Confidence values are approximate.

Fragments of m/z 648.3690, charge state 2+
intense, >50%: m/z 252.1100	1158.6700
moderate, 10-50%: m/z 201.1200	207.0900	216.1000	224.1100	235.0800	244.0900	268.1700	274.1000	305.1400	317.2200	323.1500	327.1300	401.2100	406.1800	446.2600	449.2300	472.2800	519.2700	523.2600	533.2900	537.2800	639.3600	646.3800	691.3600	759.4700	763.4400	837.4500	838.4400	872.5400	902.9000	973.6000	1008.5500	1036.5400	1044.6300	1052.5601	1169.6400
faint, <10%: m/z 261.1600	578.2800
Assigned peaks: 224.1100 -> a2 | 235.0800 -> b2-NH3 | 252.1100 -> b2 | 305.1400 -> b3-H2O | 317.2200 -> y3 | 323.1500 -> b3 | 406.1800 -> b4-H2O | 446.2600 -> y4 | 519.2700 -> b5-H2O | 533.2900 -> y5 | 537.2800 -> b5 | 639.3600 -> prec-H2O(2+) | 646.3800 -> y6 | 759.4700 -> y7 | 763.4400 -> b7 | 872.5400 -> y8 | 973.6000 -> y9 | 1008.5500 -> a10 | 1036.5400 -> b10 | 1044.6300 -> y10 | 1158.6700 -> y11
Candidate: HNATLILSEGLK (0.99)
Mods: none
Formula: C57H98N16O18
Calculated monoisotopic mass: 1294.7245 Da
Cleavages seen: 10 of 11
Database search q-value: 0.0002
Precursor neutral mass: 1294.723 Da
Peptide ends: one end was not made by the enzyme

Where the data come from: Sample from Rattus norvegicus. Protease used: trypsin. MS used: Q Exactive HF-X.